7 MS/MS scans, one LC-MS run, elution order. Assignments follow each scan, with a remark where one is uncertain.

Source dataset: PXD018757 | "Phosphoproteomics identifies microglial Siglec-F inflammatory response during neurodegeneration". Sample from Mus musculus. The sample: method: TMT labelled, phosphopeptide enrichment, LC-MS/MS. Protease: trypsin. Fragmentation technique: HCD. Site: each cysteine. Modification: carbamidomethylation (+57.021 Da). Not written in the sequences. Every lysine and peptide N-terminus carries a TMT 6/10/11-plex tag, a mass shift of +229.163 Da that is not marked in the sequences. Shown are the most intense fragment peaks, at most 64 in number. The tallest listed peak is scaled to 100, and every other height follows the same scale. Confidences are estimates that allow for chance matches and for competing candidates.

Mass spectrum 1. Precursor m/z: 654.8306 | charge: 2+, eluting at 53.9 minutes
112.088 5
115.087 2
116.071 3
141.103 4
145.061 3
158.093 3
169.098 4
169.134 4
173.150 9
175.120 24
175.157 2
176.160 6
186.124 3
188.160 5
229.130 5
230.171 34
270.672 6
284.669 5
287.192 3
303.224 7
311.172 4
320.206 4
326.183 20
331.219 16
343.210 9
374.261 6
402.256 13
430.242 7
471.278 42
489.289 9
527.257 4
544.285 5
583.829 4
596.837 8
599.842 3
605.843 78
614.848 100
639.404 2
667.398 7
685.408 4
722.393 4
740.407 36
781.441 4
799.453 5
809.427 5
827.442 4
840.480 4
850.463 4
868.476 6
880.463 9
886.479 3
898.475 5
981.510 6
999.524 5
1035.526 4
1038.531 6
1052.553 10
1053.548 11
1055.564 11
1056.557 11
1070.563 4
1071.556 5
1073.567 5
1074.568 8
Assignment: TAS[Phospho]PVNSPAR
Chance of being right: 99%
Precursor error: +2.2 ppm; Taxon: Mus musculus
Peak assignments:
112.088 5 immonium R-NH3
115.087 2 ?
116.071 3 ?
141.103 4 internal PA-CO
145.061 3 ?
158.093 3 y1-NH3
169.098 4 internal PA
169.134 4 ?
173.150 9 ?
175.120 24 y1
175.157 2 ?
176.160 6 ?
186.124 3 ?
188.160 5 ?
229.130 5 y2-NH3
230.171 34 cleaved tag
270.672 6 ?
284.669 5 ?
287.192 3 ?
303.224 7 a1
311.172 4 internal PVN
320.206 4 ?
326.183 20 y3-NH3
331.219 16 b1
343.210 9 y3
374.261 6 a2
402.256 13 b2
430.242 7 y4
471.278 42 b3-H3PO4
489.289 9 ?
527.257 4 y5-NH3
544.285 5 y5
583.829 4 ?
596.837 8 ?
599.842 3 ?
605.843 78 p-H3PO4++
614.848 100 ?
639.404 2 ?
667.398 7 b5-H3PO4
685.408 4 ?
722.393 4 y7-H2O
740.407 36 y7
781.441 4 b6-H3PO4
799.453 5 ?
809.427 5 y8-H3PO4
827.442 4 ?
840.480 4 ?
850.463 4 ?
868.476 6 b7-H3PO4
880.463 9 y9-H3PO4
886.479 3 ?
898.475 5 ?
981.510 6 ?
999.524 5 ?
1035.526 4 ?
1038.531 6 ?
1052.553 10 ?
1053.548 11 ?
1055.564 11 ?
1056.557 11 ?
1070.563 4 ?
1071.556 5 ?
1073.567 5 ?
1074.568 8 ?

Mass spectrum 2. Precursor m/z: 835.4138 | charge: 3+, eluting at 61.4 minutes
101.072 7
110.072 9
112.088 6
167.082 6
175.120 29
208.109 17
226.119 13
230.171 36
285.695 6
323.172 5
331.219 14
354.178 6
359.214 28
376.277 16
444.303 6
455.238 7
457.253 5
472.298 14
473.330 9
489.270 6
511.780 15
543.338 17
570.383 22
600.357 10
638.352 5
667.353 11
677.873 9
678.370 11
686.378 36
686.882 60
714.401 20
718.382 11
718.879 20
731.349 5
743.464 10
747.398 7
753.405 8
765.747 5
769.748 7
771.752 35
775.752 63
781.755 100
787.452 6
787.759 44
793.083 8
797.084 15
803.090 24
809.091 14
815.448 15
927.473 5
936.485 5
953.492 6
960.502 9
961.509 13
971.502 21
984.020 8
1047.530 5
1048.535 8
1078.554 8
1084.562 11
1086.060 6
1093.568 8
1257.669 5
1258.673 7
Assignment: ELAGNTSS[Phospho]PPLSPGRPSPM[Oxidation]QR
Chance of being right: 60%
Runners-up: ELAGNTS[Phospho]SPPLSPGRPSPM[Oxidation]QR - 20%; ELAGNTSSPPLS[Phospho]PGRPSPM[Oxidation]QR - 5%
Taxon: Mus musculus
Peak assignments (first sequence):
101.072 7 immonium Q
110.072 9 ?
112.088 6 immonium R-NH3
167.082 6 ?
175.120 29 y1
208.109 17 ?
226.119 13 ?
230.171 36 cleaved tag
285.695 6 ?
323.172 5 ?
331.219 14 a1
354.178 6 ?
359.214 28 b1
376.277 16 ?
444.303 6 a2
455.238 7 ?
457.253 5 ?
472.298 14 b2
473.330 9 ?
489.270 6 ?
511.780 15 ?
543.338 17 b3
570.383 22 ?
600.357 10 b4
638.352 5 ?
667.353 11 y6-CH4SO
677.873 9 ?
678.370 11 ?
686.378 36 y13-CH4SO++
686.882 60 y13-CH4SO++ iso1
714.401 20 b5
718.382 11 y13++
718.879 20 ?
731.349 5 y6
743.464 10 ?
747.398 7 ?
753.405 8 ?
765.747 5 ?
769.748 7 ?
771.752 35 ?
775.752 63 ?
781.755 100 ?
787.452 6 a6
787.759 44 ?
793.083 8 ?
797.084 15 ?
803.090 24 ?
809.091 14 ?
815.448 15 b6
927.473 5 ?
936.485 5 ?
953.492 6 ?
960.502 9 ?
961.509 13 ?
971.502 21 b8-H3PO4
984.020 8 ?
1047.530 5 ?
1048.535 8 ?
1078.554 8 ?
1084.562 11 ?
1086.060 6 ?
1093.568 8 ?
1257.669 5 ?
1258.673 7 ?

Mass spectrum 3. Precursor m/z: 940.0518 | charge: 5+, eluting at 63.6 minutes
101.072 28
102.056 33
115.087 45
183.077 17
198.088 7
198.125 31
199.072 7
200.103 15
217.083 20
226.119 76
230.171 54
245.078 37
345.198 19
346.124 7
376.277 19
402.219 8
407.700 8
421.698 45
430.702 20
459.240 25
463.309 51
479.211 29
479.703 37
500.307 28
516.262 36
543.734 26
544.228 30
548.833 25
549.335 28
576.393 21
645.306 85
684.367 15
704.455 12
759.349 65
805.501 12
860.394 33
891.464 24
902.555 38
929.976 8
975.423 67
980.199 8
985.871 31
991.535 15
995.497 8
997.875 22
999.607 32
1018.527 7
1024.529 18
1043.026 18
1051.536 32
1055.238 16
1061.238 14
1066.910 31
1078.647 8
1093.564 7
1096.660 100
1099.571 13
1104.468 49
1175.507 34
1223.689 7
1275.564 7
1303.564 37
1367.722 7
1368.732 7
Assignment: DGGGENTDEAQPQPQSQS[Phospho]PSSNKRPSNST[Phospho]PPPTQLSK
Chance of being right: 15%
Runners-up: DGGGENTDEAQPQPQS[Phospho]QS[Phospho]PSSNKRPSNSTPPPTQLSK - 10%; DGGGENTDEAQPQPQSQS[Phospho]PS[Phospho]SNKRPSNSTPPPTQLSK - 10%; DGGGENTDEAQPQPQSQS[Phospho]PSS[Phospho]NKRPSNSTPPPTQLSK - 10%
Peak assignments (first sequence):
101.072 28 immonium Q
102.056 33 immonium E
115.087 45 ?
183.077 17 ?
198.088 7 ?
198.125 31 internal QP-CO
199.072 7 internal TD-H2O
200.103 15 internal AQ
217.083 20 internal TD
226.119 76 internal QP
230.171 54 cleaved tag
245.078 37 internal DE
345.198 19 b1
346.124 7 internal TDE
376.277 19 y1
402.219 8 b2
407.700 8 ?
421.698 45 ?
430.702 20 ?
459.240 25 b3
463.309 51 y2
479.211 29 ?
479.703 37 ?
500.307 28 y7++
516.262 36 b4
543.734 26 ?
544.228 30 ?
548.833 25 y8++
549.335 28 y8++ iso1
576.393 21 y3
645.306 85 b5
684.367 15 ?
704.455 12 y4
759.349 65 b6
805.501 12 y5
860.394 33 b7
891.464 24 ?
902.555 38 y6
929.976 8 ?
975.423 67 b8
980.199 8 ?
985.871 31 ?
991.535 15 ?
995.497 8 ?
997.875 22 ?
999.607 32 y7
1018.527 7 ?
1024.529 18 ?
1043.026 18 ?
1051.536 32 ?
1055.238 16 ?
1061.238 14 ?
1066.910 31 ?
1078.647 8 y8-H2O
1093.564 7 ?
1096.660 100 y8
1099.571 13 ?
1104.468 49 b9
1175.507 34 b10
1223.689 7 ?
1275.564 7 a11
1303.564 37 b11
1367.722 7 ?
1368.732 7 ?

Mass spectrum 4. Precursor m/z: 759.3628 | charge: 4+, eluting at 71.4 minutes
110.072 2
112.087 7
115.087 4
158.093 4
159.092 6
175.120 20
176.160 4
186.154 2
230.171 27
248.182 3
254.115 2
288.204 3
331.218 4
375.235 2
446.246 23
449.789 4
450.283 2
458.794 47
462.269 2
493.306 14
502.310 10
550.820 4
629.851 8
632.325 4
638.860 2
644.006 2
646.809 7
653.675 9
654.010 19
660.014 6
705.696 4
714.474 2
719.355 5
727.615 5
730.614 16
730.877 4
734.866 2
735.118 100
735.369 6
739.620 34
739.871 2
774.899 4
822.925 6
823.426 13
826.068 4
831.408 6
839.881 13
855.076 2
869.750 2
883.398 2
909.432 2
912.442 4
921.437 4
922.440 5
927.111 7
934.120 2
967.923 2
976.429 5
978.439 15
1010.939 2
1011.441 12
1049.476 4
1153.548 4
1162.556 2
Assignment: TDWSSGDASRPSSDSADS[Phospho]PKSSLR
Chance of being right: 98%
Precursor error: +4.6 ppm; Taxon: Mus musculus
Peak assignments:
110.072 2 ?
112.087 7 immonium R-NH3
115.087 4 ?
158.093 4 y1-NH3
159.092 6 immonium W
175.120 20 y1
176.160 4 ?
186.154 2 ?
230.171 27 cleaved tag
248.182 3 ?
254.115 2 ?
288.204 3 y2
331.218 4 b1
375.235 2 y3
446.246 23 b2
449.789 4 y6-H2O++
450.283 2 y6-NH3++
458.794 47 y6++
462.269 2 y4
493.306 14 y7-H3PO4++
502.310 10 ?
550.820 4 y8-H3PO4++
629.851 8 y10-H3PO4++
632.325 4 b3
638.860 2 ?
644.006 2 ?
646.809 7 b10++
653.675 9 ?
654.010 19 ?
660.014 6 ?
705.696 4 ?
714.474 2 ?
719.355 5 b4
727.615 5 ?
730.614 16 ?
730.877 4 y12-H3PO4++
734.866 2 p-H3PO4++++
735.118 100 ?
735.369 6 ?
739.620 34 ?
739.871 2 ?
774.899 4 ?
822.925 6 y14-H3PO4++
823.426 13 ?
826.068 4 ?
831.408 6 ?
839.881 13 b14++
855.076 2 ?
869.750 2 ?
883.398 2 b15++
909.432 2 ?
912.442 4 ?
921.437 4 ?
922.440 5 ?
927.111 7 ?
934.120 2 ?
967.923 2 b17-NH3++
976.429 5 b17++
978.439 15 b7
1010.939 2 b18-H3PO4++
1011.441 12 ?
1049.476 4 b8
1153.548 4 ?
1162.556 2 ?

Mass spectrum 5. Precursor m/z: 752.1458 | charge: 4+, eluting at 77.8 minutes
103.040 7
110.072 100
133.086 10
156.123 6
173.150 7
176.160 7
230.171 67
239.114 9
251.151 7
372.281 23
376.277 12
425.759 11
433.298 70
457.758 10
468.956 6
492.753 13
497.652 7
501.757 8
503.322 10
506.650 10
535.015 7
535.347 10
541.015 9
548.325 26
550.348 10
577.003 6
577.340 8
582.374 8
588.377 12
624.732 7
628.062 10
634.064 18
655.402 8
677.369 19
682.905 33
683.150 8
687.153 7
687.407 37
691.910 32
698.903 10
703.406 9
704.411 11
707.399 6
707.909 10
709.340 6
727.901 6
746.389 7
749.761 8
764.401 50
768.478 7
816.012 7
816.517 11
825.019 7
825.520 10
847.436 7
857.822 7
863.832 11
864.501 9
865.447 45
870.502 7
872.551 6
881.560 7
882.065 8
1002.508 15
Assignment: M[Oxidation]IQRGT[Phospho]QKS[Phospho]IIIHTSEDGK
Chance of being right: 90%
Precursor error: +3.8 ppm; Taxon: Mus musculus
Peak assignments:
103.040 7 ?
110.072 100 immonium H
133.086 10 ?
156.123 6 ?
173.150 7 ?
176.160 7 ?
230.171 67 cleaved tag
239.114 9 ?
251.151 7 ?
372.281 23 ?
376.277 12 y1
425.759 11 ?
433.298 70 y2
457.758 10 b6-H3PO4++
468.956 6 ?
492.753 13 y7-H2O++
497.652 7 ?
501.757 8 y7++
503.322 10 ?
506.650 10 ?
535.015 7 ?
535.347 10 ?
541.015 9 ?
548.325 26 y3
550.348 10 ?
577.003 6 ?
577.340 8 ?
582.374 8 ?
588.377 12 ?
624.732 7 ?
628.062 10 ?
634.064 18 ?
655.402 8 ?
677.369 19 y4
682.905 33 ?
683.150 8 ?
687.153 7 ?
687.407 37 ?
691.910 32 ?
698.903 10 ?
703.406 9 ?
704.411 11 ?
707.399 6 ?
707.909 10 ?
709.340 6 ?
727.901 6 ?
746.389 7 y5-H2O
749.761 8 ?
764.401 50 y5
768.478 7 ?
816.012 7 ?
816.517 11 ?
825.019 7 ?
825.520 10 ?
847.436 7 y6-H2O
857.822 7 ?
863.832 11 ?
864.501 9 ?
865.447 45 y6
870.502 7 ?
872.551 6 ?
881.560 7 ?
882.065 8 ?
1002.508 15 y7

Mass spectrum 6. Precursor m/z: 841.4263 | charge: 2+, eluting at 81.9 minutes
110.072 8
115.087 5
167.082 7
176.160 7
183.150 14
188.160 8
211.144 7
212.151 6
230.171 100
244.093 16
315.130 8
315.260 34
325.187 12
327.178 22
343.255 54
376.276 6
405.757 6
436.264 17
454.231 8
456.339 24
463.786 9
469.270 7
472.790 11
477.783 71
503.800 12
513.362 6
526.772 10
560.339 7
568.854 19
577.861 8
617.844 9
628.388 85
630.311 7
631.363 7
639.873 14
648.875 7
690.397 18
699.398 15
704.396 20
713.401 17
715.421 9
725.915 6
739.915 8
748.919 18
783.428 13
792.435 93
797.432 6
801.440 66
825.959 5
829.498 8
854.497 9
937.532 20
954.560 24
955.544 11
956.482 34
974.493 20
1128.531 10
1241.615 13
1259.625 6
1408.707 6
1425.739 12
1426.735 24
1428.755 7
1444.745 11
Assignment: LLGDSRT[Phospho]PINEAS
Chance of being right: 99%
Precursor error: +5.6 ppm; Taxon: Mus musculus
Peak assignments:
110.072 8 ?
115.087 5 ?
167.082 7 ?
176.160 7 ?
183.150 14 internal PI-CO
188.160 8 ?
211.144 7 internal PI
212.151 6 ?
230.171 100 cleaved tag
244.093 16 internal NE
315.130 8 internal NEA
315.260 34 a1
325.187 12 internal PIN
327.178 22 ?
343.255 54 b1
376.276 6 ?
405.757 6 ?
436.264 17 b6++
454.231 8 internal PINE
456.339 24 b2
463.786 9 ?
469.270 7 ?
472.790 11 ?
477.783 71 b7-H3PO4++
503.800 12 ?
513.362 6 b3
526.772 10 b7++
560.339 7 ?
568.854 19 ?
577.861 8 ?
617.844 9 ?
628.388 85 b4
630.311 7 y6
631.363 7 ?
639.873 14 b10-H3PO4++
648.875 7 ?
690.397 18 ?
699.398 15 ?
704.396 20 b11-H3PO4++
713.401 17 ?
715.421 9 b5
725.915 6 ?
739.915 8 b12-H3PO4++
748.919 18 ?
783.428 13 ?
792.435 93 p-H3PO4++
797.432 6 ?
801.440 66 ?
825.959 5 ?
829.498 8 ?
854.497 9 b6-NH3
937.532 20 ?
954.560 24 b7-H3PO4
955.544 11 ?
956.482 34 y9-H3PO4
974.493 20 ?
1128.531 10 y11-H3PO4
1241.615 13 y12-H3PO4
1259.625 6 ?
1408.707 6 ?
1425.739 12 ?
1426.735 24 ?
1428.755 7 ?
1444.745 11 ?

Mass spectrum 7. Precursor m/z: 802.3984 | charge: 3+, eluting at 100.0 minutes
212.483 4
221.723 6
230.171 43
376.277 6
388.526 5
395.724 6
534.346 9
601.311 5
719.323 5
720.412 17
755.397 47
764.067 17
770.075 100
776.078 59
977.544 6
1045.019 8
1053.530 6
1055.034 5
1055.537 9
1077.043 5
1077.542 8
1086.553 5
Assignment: S[Phospho]TSFRQGPEESGLGEGTK
Chance of being right: 40%
Runners-up: STS[Phospho]FRQGPEESGLGEGTK - 25%; ST[Phospho]SFRQGPEESGLGEGTK - 20%
Taxon: Mus musculus
Peak assignments (first sequence):
212.483 4 ?
221.723 6 ?
230.171 43 cleaved tag
376.277 6 y1
388.526 5 ?
395.724 6 b5-H3PO4++
534.346 9 y3
601.311 5 b9-H3PO4++
719.323 5 ?
720.412 17 y5
755.397 47 ?
764.067 17 ?
770.075 100 ?
776.078 59 ?
977.544 6 y8
1045.019 8 ?
1053.530 6 ?
1055.034 5 ?
1055.537 9 ?
1077.043 5 ?
1077.542 8 ?
1086.553 5 ?